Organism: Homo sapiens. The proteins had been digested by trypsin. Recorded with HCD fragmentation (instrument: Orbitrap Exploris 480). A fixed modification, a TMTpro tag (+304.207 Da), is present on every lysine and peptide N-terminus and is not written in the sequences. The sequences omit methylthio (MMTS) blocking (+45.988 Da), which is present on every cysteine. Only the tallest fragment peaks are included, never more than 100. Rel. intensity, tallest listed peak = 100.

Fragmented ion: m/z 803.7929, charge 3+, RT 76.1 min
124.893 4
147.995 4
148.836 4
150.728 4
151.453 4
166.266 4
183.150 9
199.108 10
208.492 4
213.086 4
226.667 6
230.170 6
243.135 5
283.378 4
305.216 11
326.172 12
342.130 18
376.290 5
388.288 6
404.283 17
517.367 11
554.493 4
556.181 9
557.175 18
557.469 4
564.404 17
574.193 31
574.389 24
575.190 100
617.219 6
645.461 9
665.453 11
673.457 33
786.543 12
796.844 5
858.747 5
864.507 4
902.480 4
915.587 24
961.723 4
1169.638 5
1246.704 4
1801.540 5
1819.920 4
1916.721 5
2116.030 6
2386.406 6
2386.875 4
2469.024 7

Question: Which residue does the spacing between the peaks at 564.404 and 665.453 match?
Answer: Taking the difference yields 101.049, in agreement with threonine (T), residue mass 101.048.

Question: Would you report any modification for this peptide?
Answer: Negative.

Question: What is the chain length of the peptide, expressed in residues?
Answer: 16 residues in total.

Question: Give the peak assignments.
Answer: 673.46 b4+, 574.39 b3+, 915.59 b6+, 342.13 internal-DPE, 404.28 b1+, 564.40 y2+, 786.54 b5+, 326.17 internal-PLD, 517.37 b2+, 665.45 y3+, 305.22 whole tag, 645.46 a4+, 376.29 a1+, 1169.64 y7+

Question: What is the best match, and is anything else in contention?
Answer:
1) VIGVLEPLDPEDYTKL, near certain, 99%

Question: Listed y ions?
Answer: y2, y3 and y7.

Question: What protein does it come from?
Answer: Elongation factor G, mitochondrial (GFM1, Q96RP9), residues 552 to 567.

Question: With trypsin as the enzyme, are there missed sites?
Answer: Missed cleavages: 1; C-terminal to K15.

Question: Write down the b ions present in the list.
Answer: b1, b2, b3, b4, b5 and b6.